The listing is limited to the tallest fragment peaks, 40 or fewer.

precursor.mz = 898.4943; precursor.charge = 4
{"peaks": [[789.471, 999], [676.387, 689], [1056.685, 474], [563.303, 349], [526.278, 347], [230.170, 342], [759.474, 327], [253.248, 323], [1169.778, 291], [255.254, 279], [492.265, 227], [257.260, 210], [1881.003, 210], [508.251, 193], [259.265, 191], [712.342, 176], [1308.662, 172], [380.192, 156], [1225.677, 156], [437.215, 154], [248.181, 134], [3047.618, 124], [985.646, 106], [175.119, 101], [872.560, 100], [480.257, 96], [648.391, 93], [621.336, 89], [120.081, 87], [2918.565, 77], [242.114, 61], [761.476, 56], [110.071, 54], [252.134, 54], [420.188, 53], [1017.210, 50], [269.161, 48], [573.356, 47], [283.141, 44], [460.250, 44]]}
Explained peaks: y1+ (175.119), y4+ (526.278), y6+ (712.342), y12+ (1308.662), y16+ (1881.003), b2+ (492.265), b3+ (563.303), b4+ (676.387), b5+ (789.471), b10+ (1225.677), a4+ (648.391), a5+ (761.476), int(PPG) (252.134), int(PGQ) (283.141), int(PPGQ) (380.192), int(PPGQG) (437.215), int(PPGQGA) (508.251), int(GASK(tmt)) (573.356), F immonium (120.081), cleaved tag (230.170)
Hits: {"(tmt)-FDAILPPGQGAIMAVGASK(tmt)PTVLADADGFFR": "probable, 90%"}
PTMs: a TMT 6/10/11-plex tag on the N-terminus and a TMT 6/10/11-plex tag on K19 | Monoisotopic mass: 3589.9373 Da | Precursor error: +3.0 ppm | From protein: Dihydrolipoamide acetyltransferase component of pyruvate dehydrogenase complex (KIW84_066128, A0A9D4WGX6) | Location: 412-442 | Precursor neutral mass: 3589.948 Da

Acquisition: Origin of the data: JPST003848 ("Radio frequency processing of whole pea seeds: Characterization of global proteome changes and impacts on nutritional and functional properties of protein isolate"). organism=Lathyrus oleraceus subsp. oleraceus. The sample: material: seed protein isolate. The proteins were cleaved with trypsin. Tandem mass spectra were obtained on Q Exactive.